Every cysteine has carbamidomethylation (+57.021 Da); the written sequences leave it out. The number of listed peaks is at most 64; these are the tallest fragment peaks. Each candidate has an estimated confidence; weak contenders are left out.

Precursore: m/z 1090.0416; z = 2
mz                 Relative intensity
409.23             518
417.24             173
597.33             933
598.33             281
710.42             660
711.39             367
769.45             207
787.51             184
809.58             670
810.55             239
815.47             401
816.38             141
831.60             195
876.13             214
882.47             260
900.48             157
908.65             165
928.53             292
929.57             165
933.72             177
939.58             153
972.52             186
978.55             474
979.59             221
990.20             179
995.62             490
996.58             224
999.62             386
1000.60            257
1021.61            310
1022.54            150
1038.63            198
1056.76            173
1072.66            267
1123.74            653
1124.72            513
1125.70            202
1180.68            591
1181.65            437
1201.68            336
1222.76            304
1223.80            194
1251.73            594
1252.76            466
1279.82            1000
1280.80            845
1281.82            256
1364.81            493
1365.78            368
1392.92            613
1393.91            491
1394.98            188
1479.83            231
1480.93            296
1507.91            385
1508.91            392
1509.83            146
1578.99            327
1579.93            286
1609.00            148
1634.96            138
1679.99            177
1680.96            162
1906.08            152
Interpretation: KLEEAEDLASDFATLEAAQK, confident, 99%
Formula: C94H151N23O36
Theoretical neutral mass: 2178.0692 Da
Explained intensity: 36%
Bond coverage: 10 of 19
Protein: Nop domain-containing protein (CHLRE_10g441400v5, A0A2K3DAI9)
Location: 21-40
Protein's organism: Chlamydomonas reinhardtii
Precursor neutral mass: 2178.069 Da
Fragment ions: y4 at 417.24; b13^2 at 710.42; a7 at 787.51; b7 at 815.47; b7 isotope at 816.38; y8 at 831.60; a8 at 900.48; b8 at 928.53; b8 isotope at 929.57; y9 at 978.55; y9 isotope at 979.59; b9 at 999.62; b9 isotope at 1000.60; y11 at 1180.68; y11 isotope at 1181.65; b11 at 1201.68; y12 at 1251.73; y12 isotope at 1252.76; y13 at 1364.81; y13 isotope at 1365.78; y14 at 1479.83; y15 at 1609.00; y16 at 1679.99; y16 isotope at 1680.96

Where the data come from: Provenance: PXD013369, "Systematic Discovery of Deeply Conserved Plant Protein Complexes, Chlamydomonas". Sample species: Chlamydomonas reinhardtii. Recorded for this sample: run type: fraction series; strain: UTEX 2337 (cell wall-less); material: whole cells; extract: nuclear extract (CelLytic PN kit); method: size exclusion fractionation (BioSep-SEC-s4000), Orbitrap Fusion; fraction: 27. Protease for the digest: trypsin. The fragment scans are low resolution (about ±0.5 m/z).